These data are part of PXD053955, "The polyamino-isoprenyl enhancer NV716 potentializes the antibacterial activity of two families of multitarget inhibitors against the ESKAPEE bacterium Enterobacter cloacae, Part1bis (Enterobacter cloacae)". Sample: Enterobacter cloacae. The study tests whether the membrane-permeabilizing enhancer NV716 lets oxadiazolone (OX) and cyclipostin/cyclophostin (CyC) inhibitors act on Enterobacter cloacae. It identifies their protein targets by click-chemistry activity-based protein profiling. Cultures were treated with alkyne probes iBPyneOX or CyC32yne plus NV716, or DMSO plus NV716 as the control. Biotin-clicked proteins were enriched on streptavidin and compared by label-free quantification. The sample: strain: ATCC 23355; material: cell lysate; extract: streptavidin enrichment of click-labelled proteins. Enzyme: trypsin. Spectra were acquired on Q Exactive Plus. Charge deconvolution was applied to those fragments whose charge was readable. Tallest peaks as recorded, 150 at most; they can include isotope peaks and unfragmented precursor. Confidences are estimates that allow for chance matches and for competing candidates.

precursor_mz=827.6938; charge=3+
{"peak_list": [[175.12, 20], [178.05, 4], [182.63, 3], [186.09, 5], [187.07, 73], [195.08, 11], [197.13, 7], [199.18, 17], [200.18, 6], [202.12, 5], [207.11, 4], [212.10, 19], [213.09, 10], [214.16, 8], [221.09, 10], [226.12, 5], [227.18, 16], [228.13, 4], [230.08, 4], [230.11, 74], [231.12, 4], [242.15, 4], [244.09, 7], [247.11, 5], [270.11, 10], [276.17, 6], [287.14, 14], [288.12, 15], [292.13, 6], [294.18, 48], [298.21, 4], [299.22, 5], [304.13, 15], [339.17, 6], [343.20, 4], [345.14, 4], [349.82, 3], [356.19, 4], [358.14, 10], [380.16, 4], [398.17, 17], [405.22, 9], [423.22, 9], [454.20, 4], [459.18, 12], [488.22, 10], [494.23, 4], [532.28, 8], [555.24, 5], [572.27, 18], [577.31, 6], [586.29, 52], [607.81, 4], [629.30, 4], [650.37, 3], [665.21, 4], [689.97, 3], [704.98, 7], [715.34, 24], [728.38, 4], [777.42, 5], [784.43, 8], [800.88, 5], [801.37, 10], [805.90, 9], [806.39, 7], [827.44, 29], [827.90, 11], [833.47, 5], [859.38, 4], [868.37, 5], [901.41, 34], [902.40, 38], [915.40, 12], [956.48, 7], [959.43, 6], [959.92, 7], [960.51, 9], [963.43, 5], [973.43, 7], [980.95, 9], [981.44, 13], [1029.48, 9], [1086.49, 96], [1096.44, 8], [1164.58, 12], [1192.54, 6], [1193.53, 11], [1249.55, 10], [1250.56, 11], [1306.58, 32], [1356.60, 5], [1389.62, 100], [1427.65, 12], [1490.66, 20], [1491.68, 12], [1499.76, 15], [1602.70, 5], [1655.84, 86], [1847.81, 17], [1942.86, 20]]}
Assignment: GETQINDQM(cam)TGYGQWEYEFK
Reliability: about even, 60%
Other candidates: GETQIND(cam)QMTGYGQWEYEFK (less likely, 10%)
The doubt is over which residue is modified.
Neutral mass: 2480.060 Da
Interpreted peaks for the first candidate: 294.18 [y2]; 423.22 [y3]; 586.29 [y4]; 715.34 [y5]; 901.41 [y6]; 1029.48 [y7]; 1086.49 [y8]; 1249.55 [y9]; 1306.58 [y10]; 187.07 [b2]; 288.12 [b3]; 276.17 [y2-H2O]; 405.22 [y3-H2O]; 1389.62 [y11-H2O]; 270.11 [b3-H2O]; 398.17 [b4-H2O]; 868.37 [b8-H2O]; 343.20 [int(TQI)]; 356.19 [int(QIN)]; 358.14 [int(NDQ)]